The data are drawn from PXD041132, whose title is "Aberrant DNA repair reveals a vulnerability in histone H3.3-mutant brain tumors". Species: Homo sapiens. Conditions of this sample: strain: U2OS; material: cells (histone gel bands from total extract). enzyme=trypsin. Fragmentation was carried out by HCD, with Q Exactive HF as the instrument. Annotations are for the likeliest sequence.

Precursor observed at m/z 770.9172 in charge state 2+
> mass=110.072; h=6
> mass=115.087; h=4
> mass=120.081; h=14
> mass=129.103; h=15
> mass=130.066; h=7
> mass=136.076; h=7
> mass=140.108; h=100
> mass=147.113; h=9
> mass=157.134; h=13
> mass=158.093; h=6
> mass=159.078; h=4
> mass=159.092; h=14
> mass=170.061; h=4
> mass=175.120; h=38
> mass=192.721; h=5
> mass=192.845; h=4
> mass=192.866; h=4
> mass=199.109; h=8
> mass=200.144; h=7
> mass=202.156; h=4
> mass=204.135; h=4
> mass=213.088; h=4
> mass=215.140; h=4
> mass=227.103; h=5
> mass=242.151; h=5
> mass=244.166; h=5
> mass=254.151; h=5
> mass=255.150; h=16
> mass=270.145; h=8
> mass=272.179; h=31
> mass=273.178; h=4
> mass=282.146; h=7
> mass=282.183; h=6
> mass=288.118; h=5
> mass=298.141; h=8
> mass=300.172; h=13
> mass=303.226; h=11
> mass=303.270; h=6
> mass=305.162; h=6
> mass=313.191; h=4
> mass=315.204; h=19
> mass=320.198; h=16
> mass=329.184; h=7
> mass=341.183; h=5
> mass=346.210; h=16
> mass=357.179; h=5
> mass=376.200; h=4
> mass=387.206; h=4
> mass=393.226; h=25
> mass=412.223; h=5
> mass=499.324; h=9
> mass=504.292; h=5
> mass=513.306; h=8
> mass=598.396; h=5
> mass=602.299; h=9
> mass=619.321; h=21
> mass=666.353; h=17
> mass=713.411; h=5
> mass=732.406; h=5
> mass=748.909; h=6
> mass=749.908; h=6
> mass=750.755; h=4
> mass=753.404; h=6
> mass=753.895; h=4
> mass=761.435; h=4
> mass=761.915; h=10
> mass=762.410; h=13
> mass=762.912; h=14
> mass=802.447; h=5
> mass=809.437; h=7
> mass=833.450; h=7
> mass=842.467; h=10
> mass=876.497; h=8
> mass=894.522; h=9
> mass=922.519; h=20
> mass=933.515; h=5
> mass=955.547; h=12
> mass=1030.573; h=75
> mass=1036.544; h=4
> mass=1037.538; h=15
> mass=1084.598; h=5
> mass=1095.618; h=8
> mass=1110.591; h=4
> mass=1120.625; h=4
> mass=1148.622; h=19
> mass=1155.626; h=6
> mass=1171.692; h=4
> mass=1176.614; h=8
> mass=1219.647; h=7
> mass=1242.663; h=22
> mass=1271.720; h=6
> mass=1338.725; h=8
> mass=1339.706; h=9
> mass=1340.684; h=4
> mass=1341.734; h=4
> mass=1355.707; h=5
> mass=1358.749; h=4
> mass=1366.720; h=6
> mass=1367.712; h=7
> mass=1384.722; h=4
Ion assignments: 175.120 y1, 393.226 y3, 619.321 y5, 732.406 y6, 833.450 y7, 1037.538 y9, 504.292 b3, 809.437 b6, 922.519 b7, 1148.622 b9, 1219.647 b10, 1366.720 b11, 158.093 y1-17, 305.162 y2-17, 376.200 y3-17, 602.299 y5-17, 1176.614 y10-17, 157.134 a1, 320.198 a2, 894.522 a7, 1120.625 a9, 1338.725 a11, 761.915 precursor-18^2, 762.410 precursor-17^2, 298.141 int(PEA), 120.081 Imm-F, 136.076 Imm-Y, 762.912 precursor-17^2 M+1, 1367.712 b11 M+1
Best candidate: K(prop)YRGFTIPEAFR
Conf.: highly likely
Chemical formula: C73H109N19O18
Matched intensity: 33%
Backbone bonds with an ion: 7 of 11
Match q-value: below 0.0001
Protein match: Chloride intracellular channel protein 1 (CLIC1, O00299)
Species: Homo sapiens
Order not fixed by the main ion series: K1-R3, G4-F5, P8-E9